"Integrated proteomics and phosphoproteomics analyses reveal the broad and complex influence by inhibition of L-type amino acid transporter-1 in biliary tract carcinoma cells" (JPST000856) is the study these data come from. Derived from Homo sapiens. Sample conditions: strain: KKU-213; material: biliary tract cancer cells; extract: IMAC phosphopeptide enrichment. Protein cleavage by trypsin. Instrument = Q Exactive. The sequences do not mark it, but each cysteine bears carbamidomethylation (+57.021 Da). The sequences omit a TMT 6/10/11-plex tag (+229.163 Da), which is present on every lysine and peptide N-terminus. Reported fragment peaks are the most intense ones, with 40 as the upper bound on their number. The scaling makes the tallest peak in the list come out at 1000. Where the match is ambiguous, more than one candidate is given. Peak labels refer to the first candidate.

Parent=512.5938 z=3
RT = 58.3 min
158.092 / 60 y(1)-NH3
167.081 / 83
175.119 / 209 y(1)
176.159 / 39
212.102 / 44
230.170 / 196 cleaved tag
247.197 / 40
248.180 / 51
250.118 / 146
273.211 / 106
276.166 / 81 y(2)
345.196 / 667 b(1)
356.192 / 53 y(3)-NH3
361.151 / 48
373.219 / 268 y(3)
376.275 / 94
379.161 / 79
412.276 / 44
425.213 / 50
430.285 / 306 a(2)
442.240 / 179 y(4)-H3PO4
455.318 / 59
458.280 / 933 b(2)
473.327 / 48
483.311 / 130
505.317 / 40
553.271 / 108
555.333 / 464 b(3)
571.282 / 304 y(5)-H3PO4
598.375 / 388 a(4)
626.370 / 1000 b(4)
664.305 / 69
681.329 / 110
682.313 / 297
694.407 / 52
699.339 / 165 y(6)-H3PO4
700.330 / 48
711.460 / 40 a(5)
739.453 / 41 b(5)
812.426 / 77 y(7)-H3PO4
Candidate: DLPAIQES(ph)PTR
Posterior probability: 99%
Chemical formula: C60[13C]4H108N16[15N]O24P | Mass error: +0.0 ppm | Bond coverage: 8 of 10 | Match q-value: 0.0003 | Organism: Homo sapiens | Measured neutral mass: 1534.760 Da | Stretches of unproven order: Q6-S8